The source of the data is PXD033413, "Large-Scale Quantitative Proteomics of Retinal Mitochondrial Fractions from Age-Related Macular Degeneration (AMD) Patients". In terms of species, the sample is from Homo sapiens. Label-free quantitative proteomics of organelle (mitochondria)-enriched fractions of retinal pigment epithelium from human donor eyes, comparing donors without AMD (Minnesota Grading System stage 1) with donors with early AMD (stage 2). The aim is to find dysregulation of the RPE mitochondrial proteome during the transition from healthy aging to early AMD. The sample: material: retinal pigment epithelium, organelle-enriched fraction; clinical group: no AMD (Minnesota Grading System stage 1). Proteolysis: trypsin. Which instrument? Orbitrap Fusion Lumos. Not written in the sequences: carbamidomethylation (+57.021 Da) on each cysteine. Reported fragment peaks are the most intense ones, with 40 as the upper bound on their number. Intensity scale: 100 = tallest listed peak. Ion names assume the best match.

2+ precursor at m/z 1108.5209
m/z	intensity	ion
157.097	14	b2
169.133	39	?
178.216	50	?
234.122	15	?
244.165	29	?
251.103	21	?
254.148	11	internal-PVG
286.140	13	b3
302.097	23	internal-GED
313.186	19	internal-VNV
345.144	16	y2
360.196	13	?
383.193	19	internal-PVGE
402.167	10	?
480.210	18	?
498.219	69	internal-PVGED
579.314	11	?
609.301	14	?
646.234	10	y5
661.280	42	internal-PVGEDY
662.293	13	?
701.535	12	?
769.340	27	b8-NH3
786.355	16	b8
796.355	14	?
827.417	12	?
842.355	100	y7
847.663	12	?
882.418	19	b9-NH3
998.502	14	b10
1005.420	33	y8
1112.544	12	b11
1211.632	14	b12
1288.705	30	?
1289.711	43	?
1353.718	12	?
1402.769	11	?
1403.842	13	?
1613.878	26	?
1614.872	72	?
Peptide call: GVEVTDNALVNVYPVGEDYY
Certainty: high, 90%
Alternative assignments: n/a
Formula: C100H146N22O35; Share of listed intensity explained: 49%; Protein: Retinoid isomerohydrolase (RPE65, Q16518); Measured neutral mass: 2215.027 Da; Peptide ends: one end was not made by the enzyme; Order not fixed by the main ion series: G1-V2, V4-A8, L9-V10, P14-V15, G16-D18